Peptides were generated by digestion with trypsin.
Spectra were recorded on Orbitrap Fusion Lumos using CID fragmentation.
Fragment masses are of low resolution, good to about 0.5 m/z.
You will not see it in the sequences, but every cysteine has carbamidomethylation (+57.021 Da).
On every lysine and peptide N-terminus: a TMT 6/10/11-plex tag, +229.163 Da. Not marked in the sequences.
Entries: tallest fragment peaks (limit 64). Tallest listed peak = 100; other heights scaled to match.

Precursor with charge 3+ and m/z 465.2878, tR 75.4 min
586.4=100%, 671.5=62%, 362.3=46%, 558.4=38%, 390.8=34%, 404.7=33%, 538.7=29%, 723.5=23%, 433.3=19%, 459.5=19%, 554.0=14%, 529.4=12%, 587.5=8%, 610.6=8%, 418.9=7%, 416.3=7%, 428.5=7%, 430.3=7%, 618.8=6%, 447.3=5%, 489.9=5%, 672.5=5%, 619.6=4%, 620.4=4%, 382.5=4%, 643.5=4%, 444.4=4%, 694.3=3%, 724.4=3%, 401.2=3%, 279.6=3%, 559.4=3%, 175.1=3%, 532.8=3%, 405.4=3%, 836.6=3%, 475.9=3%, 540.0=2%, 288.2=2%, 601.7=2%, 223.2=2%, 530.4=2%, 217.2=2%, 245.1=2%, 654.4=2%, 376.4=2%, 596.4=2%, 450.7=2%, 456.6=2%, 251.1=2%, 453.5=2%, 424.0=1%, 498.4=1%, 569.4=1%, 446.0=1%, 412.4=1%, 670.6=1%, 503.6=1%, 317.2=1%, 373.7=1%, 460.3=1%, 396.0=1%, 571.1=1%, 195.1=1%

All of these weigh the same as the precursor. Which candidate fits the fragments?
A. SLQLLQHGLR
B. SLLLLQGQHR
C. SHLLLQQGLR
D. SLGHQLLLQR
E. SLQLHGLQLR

The peptide is SLQLHGLQLR (E). Count of matched b and y ions: 12 for A, 4 for B, 6 for C, 9 for D and 18 for E.

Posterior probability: 99%
Annotation: 175.1 -> y1 | 288.2 -> y2 | 362.3 -> y6++ | 404.7 -> b5++ | 416.3 -> y3 | 418.9 -> y7++ | 430.3 -> b2 | 433.3 -> b6++ | 459.5 -> precursor-H2O+++ | 489.9 -> b7++ | 529.4 -> y4 | 554.0 -> b8++ | 558.4 -> b3 | 559.4 -> b3 13C | 586.4 -> y5 | 587.5 -> y5 13C | 610.6 -> b9++ | 643.5 -> a4 | 671.5 -> b4 | 672.5 -> b4 13C | 723.5 -> y6 | 724.4 -> y6 13C | 836.6 -> y7